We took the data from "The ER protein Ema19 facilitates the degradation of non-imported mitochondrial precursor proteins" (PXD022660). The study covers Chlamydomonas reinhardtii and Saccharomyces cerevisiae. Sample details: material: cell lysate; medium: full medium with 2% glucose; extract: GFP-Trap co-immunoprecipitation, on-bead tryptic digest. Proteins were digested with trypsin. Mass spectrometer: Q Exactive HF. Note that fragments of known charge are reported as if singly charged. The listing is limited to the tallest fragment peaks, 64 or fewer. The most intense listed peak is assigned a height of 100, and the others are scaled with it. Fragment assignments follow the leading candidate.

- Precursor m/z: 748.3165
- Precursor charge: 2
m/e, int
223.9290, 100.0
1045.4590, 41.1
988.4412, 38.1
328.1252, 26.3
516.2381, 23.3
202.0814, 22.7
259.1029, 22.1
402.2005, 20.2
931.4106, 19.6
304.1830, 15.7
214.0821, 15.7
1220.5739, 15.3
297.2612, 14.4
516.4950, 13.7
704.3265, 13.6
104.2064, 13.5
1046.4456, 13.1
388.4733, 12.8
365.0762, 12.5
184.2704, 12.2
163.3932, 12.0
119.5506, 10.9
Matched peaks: b2 = 202.0814; b3 = 259.1029
Top candidate: SNGDIGKC(cam)MEDNR (0.60)